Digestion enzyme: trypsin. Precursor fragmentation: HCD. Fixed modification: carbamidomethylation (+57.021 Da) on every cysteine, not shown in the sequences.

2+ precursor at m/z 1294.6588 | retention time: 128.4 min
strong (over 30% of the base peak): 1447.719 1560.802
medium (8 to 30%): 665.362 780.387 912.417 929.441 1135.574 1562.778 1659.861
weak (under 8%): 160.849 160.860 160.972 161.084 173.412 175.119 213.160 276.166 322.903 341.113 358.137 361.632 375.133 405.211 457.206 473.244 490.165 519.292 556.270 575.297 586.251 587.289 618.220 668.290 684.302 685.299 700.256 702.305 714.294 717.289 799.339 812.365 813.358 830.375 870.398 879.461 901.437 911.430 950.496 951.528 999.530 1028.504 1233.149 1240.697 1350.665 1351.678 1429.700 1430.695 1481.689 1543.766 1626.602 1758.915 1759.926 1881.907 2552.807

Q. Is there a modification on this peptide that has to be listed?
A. No reportable modification.

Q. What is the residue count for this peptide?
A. 23 residues long.

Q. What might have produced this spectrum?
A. LVMENDQVVLPSQGQAVDFLETR
Estimated confidence: near certain, 99%
Close rivals: none

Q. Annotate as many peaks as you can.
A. y_1 = 175.119; y_2 = 276.166; y_3 = 405.211; y_5 = 665.362; y_6 = 780.387; y_7 = 879.461; y_8 = 950.496; y_10 = 1135.574; y_12 = 1350.665; y_13 = 1447.719; y_14 = 1560.802; y_15 = 1659.861; b_2 = 213.160; b_4 = 473.244; b_5 = 587.289; b_6 = 702.305; b_7 = 830.375; b_8 = 929.441; b_9 = 1028.504; y_13-H2O = 1429.700; y_13-NH3 = 1430.695; y_14-NH3 = 1543.766; b_6-H2O = 684.302; b_7-H2O = 812.365; b_8-H2O = 911.430; b_8-NH3 = 912.417; int NDQ = 358.137; int MEN = 375.133; int NDQV = 457.206; y_12 isotope = 1351.678

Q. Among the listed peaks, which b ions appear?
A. b2, b4, b5, b6, b7, b8 and b9.

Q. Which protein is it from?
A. Dihydroorotase (B9G79_05850, A0A1Z3N6M5, Bdellovibrio bacteriovorus), residues 428 to 450.